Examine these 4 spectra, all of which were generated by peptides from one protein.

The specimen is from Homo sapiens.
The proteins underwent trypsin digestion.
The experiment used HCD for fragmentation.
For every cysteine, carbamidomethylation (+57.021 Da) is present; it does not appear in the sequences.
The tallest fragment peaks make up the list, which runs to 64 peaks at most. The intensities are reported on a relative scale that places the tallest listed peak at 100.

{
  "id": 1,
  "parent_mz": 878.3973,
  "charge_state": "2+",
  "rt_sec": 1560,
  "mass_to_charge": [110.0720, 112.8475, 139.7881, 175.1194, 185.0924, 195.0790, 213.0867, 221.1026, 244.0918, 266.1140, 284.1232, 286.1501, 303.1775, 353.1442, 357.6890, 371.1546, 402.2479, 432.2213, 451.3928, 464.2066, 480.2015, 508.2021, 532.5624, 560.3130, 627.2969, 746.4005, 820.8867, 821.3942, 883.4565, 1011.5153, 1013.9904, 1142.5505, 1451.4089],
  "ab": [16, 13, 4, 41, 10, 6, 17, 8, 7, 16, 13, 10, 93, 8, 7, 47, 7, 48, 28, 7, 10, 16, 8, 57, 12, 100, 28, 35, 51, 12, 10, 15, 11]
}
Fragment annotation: y1+ = 175.1194, y2+ = 303.1775, y3+ = 432.2213, y4+ = 560.3130, y5+ = 746.4005, y6+ = 883.4565, y7+ = 1011.5153, y8+ = 1142.5505, y13++ = 820.8867, b2+ = 213.0867, b3+ = 284.1232, b4+ = 371.1546, y2-NH3+ = 286.1501, y9-NH3++ = 627.2969, b2-H2O+ = 195.0790, b3-H2O+ = 266.1140, b4-H2O+ = 353.1442, a2+ = 185.0924, internal DQ = 244.0918, imm(H) = 110.0720, y13++ iso1 = 821.3942
Putative IDs:
1. DPASDQMQHWKEQR - 99%

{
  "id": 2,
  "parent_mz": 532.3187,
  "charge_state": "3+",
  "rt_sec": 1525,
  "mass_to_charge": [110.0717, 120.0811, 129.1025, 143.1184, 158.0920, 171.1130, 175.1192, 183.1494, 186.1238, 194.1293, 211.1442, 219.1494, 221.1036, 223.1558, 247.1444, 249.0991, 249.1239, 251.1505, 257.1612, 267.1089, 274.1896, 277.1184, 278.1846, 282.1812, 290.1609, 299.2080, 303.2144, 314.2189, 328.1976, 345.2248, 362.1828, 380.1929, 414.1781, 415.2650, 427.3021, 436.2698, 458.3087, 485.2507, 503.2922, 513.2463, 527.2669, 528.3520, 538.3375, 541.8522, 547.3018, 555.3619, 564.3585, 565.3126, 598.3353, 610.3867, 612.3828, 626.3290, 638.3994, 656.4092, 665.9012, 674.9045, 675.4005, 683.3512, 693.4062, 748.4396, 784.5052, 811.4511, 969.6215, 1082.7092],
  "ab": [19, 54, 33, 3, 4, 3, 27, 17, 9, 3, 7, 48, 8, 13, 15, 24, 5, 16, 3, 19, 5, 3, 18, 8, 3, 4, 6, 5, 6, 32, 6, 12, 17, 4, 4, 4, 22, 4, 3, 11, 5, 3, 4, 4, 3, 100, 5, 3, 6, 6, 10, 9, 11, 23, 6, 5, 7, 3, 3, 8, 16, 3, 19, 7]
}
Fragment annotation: y1+ = 175.1192, y2+ = 274.1896, y3+ = 345.2248, y4+ = 458.3087, y5+ = 555.3619, y5++ = 278.1846, y6+ = 656.4092, y7+ = 784.5052, y9+ = 969.6215, y10+ = 1082.7092, y10++ = 541.8522, y11++ = 610.3867, y12++ = 674.9045, y13++ = 748.4396, b2+ = 247.1444, b4+ = 513.2463, b5+ = 626.3290, b6+ = 683.3512, b7+ = 811.4511, y1-NH3+ = 158.0920, y2-NH3+ = 257.1612, y3-NH3+ = 328.1976, y5-NH3+ = 538.3375, y6-H2O+ = 638.3994, y12-H2O++ = 665.9012, a2+ = 219.1494, a4+ = 485.2507, a5+ = 598.3353, internal IG-CO = 143.1184, internal IG = 171.1130, internal PI-CO = 183.1494, internal GK = 186.1238, internal PI = 211.1442, internal HI-CO = 223.1558, internal EH-H2O = 249.0991, internal FE-CO = 249.1239, internal HI = 251.1505, internal EH = 267.1089, internal FE = 277.1184, internal PIA = 282.1812, internal IGK = 299.2080, internal GKK = 314.2189, internal EHI-H2O = 362.1828, internal EHI = 380.1929, internal FEH = 414.1781, internal GKKT = 415.2650, internal IGKK = 427.3021, internal HIGK = 436.2698, imm(H) = 110.0717, imm(F) = 120.0811, y12++ iso1 = 675.4005
Putative IDs:
1. VFEHIGKKTPIAVR - 99%

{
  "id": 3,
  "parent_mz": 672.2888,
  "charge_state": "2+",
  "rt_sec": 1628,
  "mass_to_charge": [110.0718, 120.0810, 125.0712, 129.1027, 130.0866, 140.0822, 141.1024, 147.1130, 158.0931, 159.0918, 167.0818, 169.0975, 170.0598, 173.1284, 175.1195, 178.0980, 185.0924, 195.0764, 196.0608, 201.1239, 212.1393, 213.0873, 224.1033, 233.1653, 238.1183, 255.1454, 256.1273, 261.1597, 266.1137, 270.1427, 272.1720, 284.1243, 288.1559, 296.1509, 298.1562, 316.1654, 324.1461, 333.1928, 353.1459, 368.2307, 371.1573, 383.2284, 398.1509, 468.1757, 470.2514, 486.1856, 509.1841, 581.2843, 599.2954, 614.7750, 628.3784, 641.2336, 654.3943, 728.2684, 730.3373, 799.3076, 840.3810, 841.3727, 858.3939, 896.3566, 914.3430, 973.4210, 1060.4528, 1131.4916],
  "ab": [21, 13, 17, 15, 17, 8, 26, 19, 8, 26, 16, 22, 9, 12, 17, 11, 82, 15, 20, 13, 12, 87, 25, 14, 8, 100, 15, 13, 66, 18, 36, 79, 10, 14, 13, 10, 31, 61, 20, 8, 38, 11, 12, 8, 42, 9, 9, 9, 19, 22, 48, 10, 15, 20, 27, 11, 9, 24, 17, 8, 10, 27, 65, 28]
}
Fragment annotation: y1+ = 147.1130, y2+ = 333.1928, y3+ = 470.2514, y4+ = 599.2954, y5+ = 730.3373, y6+ = 858.3939, y7+ = 973.4210, y8+ = 1060.4528, y9+ = 1131.4916, y10++ = 614.7750, b2+ = 213.0873, b3+ = 284.1243, b4+ = 371.1573, b5+ = 486.1856, y1-H2O+ = 129.1027, y1-NH3+ = 130.0866, y2-NH3+ = 316.1654, y4-H2O+ = 581.2843, y6-NH3+ = 841.3727, b2-H2O+ = 195.0764, b3-H2O+ = 266.1137, b4-H2O+ = 353.1459, b5-H2O+ = 468.1757, a2+ = 185.0924, a3+ = 256.1273, internal PA-CO = 141.1024, internal PA = 169.0975, internal HW-CO = 296.1509, internal HW = 324.1461, internal MQ[+0.9840]H = 398.1509, imm(H) = 110.0718, imm(W) = 159.0918
Putative IDs:
1. DPASDQMQ[+0.9840]HWK - 99%

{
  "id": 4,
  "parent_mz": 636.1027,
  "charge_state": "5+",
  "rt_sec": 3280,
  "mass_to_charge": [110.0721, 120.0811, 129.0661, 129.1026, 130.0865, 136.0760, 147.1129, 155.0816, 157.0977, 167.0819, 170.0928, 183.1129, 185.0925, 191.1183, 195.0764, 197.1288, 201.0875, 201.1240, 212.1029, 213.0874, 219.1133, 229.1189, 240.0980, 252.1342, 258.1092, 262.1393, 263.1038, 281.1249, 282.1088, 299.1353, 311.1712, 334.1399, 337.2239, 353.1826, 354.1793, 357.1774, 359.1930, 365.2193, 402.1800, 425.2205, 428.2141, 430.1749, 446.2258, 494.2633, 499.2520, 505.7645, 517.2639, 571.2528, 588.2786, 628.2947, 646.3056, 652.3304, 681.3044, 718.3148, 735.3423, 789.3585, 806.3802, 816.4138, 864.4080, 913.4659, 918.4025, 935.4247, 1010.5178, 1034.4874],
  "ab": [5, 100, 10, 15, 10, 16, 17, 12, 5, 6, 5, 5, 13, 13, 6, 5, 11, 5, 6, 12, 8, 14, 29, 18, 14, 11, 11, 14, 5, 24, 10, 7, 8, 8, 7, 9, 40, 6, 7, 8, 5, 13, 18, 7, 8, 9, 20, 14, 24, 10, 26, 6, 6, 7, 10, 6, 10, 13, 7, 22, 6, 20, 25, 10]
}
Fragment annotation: y1+ = 147.1129, y2+ = 262.1393, y3+ = 359.1930, y4+ = 446.2258, y5+ = 517.2639, y6+ = 646.3056, y8+ = 816.4138, y9+ = 913.4659, y10+ = 1010.5178, y10++ = 505.7645, y12++ = 628.2947, b2+ = 212.1029, b3+ = 311.1712, b4+ = 425.2205, b5+ = 588.2786, b6+ = 735.3423, b7+ = 806.3802, b8+ = 935.4247, b9+ = 1034.4874, y1-H2O+ = 129.1026, y1-NH3+ = 130.0865, y4-H2O+ = 428.2141, y5-H2O+ = 499.2520, b2-NH3+ = 195.0764, b5-NH3+ = 571.2528, b6-NH3+ = 718.3148, b7-NH3+ = 789.3585, b8-NH3+ = 918.4025, internal PG = 155.0816, internal PS-CO = 157.0977, internal PS-H2O = 167.0819, internal PS = 185.0925, internal FA-CO = 191.1183, internal PV = 197.1288, internal AE = 201.0875, internal EV-CO = 201.1240, internal DP = 213.0874, internal FA = 219.1133, internal EV = 229.1189, internal EQ-H2O = 240.0980, internal PPG = 252.1342, internal EQ = 258.1092, internal FD = 263.1038, internal PSN-H2O = 281.1249, internal PSN = 299.1353, internal AFD = 334.1399, internal VEQ = 357.1774, internal PPGI = 365.2193, internal PSNM = 430.1749, internal PPGIE = 494.2633, imm(F) = 120.0811, imm(Y) = 136.0760
Putative IDs:
1. NPVNYFAEVEQIAFDPSNMPPGIEASPDK - 99%

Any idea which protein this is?
Catalase (CAT, P04040).

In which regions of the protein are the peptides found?
DPASDQMQHWK (6-16), DPASDQMQHWKEQR (6-19), VFEHIGKKTPIAVR (99-112), NPVNYFAEVEQIAFDPSNMPPGIEASPDK (321-349).

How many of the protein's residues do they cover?
Out of 527 residues, 57; that is 11%.